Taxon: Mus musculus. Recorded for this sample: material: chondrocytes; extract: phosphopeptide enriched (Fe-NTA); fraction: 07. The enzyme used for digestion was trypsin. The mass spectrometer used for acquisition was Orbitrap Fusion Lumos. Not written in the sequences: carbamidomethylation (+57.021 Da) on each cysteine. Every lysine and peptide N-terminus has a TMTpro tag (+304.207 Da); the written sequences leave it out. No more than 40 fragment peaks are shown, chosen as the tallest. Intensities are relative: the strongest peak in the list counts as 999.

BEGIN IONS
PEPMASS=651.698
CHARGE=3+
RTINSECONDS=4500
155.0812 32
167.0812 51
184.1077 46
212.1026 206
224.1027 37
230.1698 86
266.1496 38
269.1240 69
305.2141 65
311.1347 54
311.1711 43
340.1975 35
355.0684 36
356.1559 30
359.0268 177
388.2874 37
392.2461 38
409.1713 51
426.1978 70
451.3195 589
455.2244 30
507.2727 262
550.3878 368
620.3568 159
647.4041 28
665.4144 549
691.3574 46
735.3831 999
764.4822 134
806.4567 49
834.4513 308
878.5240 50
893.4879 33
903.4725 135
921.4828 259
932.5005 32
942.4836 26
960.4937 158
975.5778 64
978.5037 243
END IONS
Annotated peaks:
451.3195 → y1 +K
550.3878 → y2 +V
665.4144 → y3 +D
764.4822 → y4 +V
878.5240 → y5 +N
975.5778 → y6 +P
392.2461 → b1 +S
507.2727 → b2 +D
620.3568 → b3 +I
735.3831 → b4 +D
834.4513 → b5 +V
921.4828 → b6 +S
978.5037 → b7 +G
647.4041 → y3-H2O
903.4725 → b6-H2O
960.4937 → b7-H2O
806.4567 → a5
893.4879 → a6
155.0812 → internal GP
184.1077 → internal PN-CO
212.1026 → internal PN
269.1240 → internal GPN
311.1711 → internal PNV
356.1559 → internal SGPN
426.1978 → internal PNVD
305.2141 → tag ion
Peptide call: SDIDVSGPNVDVK (confidence 99%)
Mods: only the fixed ones
Elemental formula: C72[13C]14H143N17[15N]4O29
Theoretical neutral mass: 1952.0712 Da
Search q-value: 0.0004
Species: Mus musculus
Residues the ladder does not order: none